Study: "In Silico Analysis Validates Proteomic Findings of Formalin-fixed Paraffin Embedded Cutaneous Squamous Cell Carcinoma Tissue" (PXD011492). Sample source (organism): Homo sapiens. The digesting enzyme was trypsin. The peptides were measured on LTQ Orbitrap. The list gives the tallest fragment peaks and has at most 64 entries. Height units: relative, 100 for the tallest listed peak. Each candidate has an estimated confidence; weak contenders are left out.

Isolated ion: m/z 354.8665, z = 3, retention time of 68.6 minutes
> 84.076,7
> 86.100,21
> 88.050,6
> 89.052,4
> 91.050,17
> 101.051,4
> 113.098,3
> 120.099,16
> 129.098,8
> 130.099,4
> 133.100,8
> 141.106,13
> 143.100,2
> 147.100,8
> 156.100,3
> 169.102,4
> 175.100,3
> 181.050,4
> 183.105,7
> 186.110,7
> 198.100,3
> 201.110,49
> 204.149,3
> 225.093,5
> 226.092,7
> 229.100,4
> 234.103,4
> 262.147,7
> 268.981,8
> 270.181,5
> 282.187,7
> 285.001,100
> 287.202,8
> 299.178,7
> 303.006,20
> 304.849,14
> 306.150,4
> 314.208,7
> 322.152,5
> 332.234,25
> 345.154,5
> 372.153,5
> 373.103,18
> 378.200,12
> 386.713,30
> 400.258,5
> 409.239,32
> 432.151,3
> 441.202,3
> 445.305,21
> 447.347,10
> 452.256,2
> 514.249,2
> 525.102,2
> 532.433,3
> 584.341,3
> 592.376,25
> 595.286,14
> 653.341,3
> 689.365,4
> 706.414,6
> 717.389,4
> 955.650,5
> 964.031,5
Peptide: DLQNFLK[+57.0215]K [long shot, 25%]; alternatively DLQNFLKK[+57.0215] [long shot, 15%]
The site of the modification is ambiguous.
Peak labels (best match):
mz,ion
332.23,y2
409.24,y6-NH3++
445.31,y3
592.38,y4
706.41,y5